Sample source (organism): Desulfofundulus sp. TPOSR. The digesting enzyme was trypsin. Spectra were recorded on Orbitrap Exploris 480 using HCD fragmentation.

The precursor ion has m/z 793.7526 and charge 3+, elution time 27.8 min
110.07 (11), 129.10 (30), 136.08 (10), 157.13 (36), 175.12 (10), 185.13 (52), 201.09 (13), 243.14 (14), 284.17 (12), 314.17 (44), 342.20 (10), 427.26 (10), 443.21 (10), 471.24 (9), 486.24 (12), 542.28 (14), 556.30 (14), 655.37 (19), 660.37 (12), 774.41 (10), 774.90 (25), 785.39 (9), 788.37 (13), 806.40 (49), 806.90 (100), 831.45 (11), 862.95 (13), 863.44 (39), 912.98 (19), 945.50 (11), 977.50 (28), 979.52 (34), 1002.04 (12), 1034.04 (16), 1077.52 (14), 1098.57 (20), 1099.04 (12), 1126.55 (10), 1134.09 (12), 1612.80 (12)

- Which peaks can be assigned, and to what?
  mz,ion
110.07,imm. H
129.10,y1-H2O
157.13,a2
185.13,b2
201.09,internal-AE
243.14,internal-EL
284.17,y2
314.17,b3
342.20,internal-LEV
427.26,b4
443.21,internal-AELE
471.24,internal-ELEV
486.24,internal-PMEK
556.30,b5
655.37,b6
774.41,y13-CH4SO++
806.40,y13++
862.95,y14++
863.44,b15++
979.52,y8
1126.55,y9

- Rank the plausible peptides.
  * IAELEVLPMEKM(ox)PEVIQEHK - 85%
* IAELEVLPM(ox)EKMPEVIQEHK - 10%

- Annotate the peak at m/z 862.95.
  m/z: 862.95 | Ion: y14++ | Description: the last 14 residues (LPMEKMPEVIQEHK), charge 2+